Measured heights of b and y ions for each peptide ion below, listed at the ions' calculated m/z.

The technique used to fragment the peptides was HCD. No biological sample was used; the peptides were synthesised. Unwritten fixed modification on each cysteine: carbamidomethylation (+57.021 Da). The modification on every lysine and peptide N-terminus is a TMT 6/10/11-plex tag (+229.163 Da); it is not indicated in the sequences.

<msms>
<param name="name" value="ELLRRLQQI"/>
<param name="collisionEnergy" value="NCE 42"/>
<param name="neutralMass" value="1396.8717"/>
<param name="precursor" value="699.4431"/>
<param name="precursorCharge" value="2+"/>
<mz_values>132.102 260.160 359.213 371.245 449.295 463.798 472.297 505.837 520.340 569.867 585.381 633.896 657.404 741.482 813.505 926.589 1039.673</mz_values>
<intensity_values>9 12 100 9 21 37 65 16 35 56 60 35 35 21 7 12 9</intensity_values>
<annotation>"y1" "y2" "b1" "b4++" "b5++" "y7++" "b2" "b6++" "y8++" "b7++" "b3" "b8++" "y5" "b4" "y6" "y7" "y8"</annotation>
</msms>

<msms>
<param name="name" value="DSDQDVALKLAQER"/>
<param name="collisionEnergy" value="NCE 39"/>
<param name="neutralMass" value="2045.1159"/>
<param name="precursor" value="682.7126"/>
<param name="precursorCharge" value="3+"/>
<mz_values>175.119 304.162 345.197 432.229 487.303 503.257 543.845 547.256 579.364 616.341 628.898 675.315 686.411 715.898 750.441 772.440 790.342 807.959 851.470 871.988 889.410 936.509 960.447 973.599 1073.531 1086.683 1157.720 1256.789 1371.816</mz_values>
<intensity_values>79 8 38 21 9 19 13 80 16 21 94 12 7 44 34 18 100 16 19 9 14 25 17 7 8 6 7 2 2</intensity_values>
<annotation>"y1" "y2" "b1" "b2" "y6++" "y4" "y7++" "b3" "y8++" "y5" "y9++" "b4" "y10++" "b9++" "y11++" "b10++" "b5" "b11++" "y13++" "b12++" "b6" "b13++" "b7" "y6" "b8" "y7" "y8" "y9" "y10"</annotation>
</msms>

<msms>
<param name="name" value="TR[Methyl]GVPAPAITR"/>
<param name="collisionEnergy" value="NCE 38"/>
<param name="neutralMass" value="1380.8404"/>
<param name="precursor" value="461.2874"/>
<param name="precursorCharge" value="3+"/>
<mz_values>175.119 251.171 276.167 279.174 279.682 329.216 331.218 363.219 377.742 389.251 413.261 441.264 460.288 461.787 497.306 553.848 557.341 628.378 657.424 725.430 824.499 825.514 881.520 993.604</mz_values>
<intensity_values>74 8 9 39 25 15 8 7 16 14 55 2 27 41 84 13 100 28 11 49 5 17 7 13</intensity_values>
<annotation>"y1" "b2++" "y2" "y5++" "b3++" "b4++" "b1" "y7++" "b5++" "y3" "b6++" "y9++" "y4" "b7++" "b8++" "b9++" "y5" "y6" "b4" "y7" "y8" "b6" "y9" "b8"</annotation>
</msms>